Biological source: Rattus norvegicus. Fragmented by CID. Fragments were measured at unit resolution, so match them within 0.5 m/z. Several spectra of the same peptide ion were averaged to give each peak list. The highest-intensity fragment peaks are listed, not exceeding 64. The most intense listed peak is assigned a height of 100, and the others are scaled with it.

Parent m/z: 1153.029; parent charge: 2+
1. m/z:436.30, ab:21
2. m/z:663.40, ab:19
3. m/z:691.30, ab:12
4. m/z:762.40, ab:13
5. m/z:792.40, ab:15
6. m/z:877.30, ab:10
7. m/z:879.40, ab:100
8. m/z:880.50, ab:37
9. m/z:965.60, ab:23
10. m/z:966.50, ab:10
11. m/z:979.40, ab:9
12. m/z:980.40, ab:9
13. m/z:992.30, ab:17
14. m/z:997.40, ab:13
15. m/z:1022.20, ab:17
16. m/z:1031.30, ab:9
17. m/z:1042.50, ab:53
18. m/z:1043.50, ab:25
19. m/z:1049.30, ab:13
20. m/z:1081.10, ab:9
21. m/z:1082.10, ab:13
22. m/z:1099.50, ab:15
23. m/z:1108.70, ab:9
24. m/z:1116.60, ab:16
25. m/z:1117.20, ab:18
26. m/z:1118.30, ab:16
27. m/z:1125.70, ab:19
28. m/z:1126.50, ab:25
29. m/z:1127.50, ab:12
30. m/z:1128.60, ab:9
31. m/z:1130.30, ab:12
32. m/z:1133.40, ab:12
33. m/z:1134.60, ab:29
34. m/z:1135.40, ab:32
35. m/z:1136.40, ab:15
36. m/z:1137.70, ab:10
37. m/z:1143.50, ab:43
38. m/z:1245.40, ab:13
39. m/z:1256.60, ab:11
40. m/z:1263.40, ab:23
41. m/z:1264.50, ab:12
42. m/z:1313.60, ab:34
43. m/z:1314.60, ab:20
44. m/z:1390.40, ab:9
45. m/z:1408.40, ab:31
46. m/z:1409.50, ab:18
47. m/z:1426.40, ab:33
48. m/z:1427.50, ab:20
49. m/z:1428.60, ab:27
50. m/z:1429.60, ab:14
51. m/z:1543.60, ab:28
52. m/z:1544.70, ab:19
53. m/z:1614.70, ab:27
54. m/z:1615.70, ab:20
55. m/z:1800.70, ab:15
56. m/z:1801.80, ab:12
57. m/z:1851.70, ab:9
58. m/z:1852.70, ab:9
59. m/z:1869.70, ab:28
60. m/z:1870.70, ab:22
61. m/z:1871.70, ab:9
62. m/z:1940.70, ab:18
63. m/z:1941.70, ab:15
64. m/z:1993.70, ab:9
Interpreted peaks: 436.30: y4; 663.40: y6 +NI; 792.40: y7 +E; 879.40: y8 +S; 1042.50: y9 +Y; 1143.50: y10 +T; 1256.60: y11 +I; 1313.60: y12 +G; 1428.60: y13 +D; 1543.60: y14 +D; 1614.70: y15 +A; 1800.70: y17 +GE; 965.60: y18^2 +E; 1022.20: y19^2 +I; 691.30: b6; 762.40: b7 +A; 877.30: b8 +D; 992.30: b9 +D; 1049.30: b10 +G; 1263.40: b12 +IT; 1426.40: b13 +Y; 1869.70: b17; 1940.70: b18 +A; 1126.50: y10-17; 1031.30: b10-18; 1245.40: b12-18; 1851.70: b17-18; 880.50: y8 13C; 1043.50: y9 13C; 1127.50: y10-17 13C; 1264.50: b12 13C; 1314.60: y12 13C; 1427.50: b13 13C; 1429.60: y13 13C; 1544.70: y14 13C; 1615.70: y15 13C; 1801.80: y17 13C; 1870.70: b17 13C; 1941.70: b18 13C
Peptide: DFIEGEADDGITYSENIAAFK
Match confidence: confident, 99%
Alternative assignments: none
Calculated mass: 2304.0434 Da; Intensity explained: 71%; Source protein: 2-Hydroxyacid oxidase 2 (Hao2, Q07523); Protein's organism: Rattus norvegicus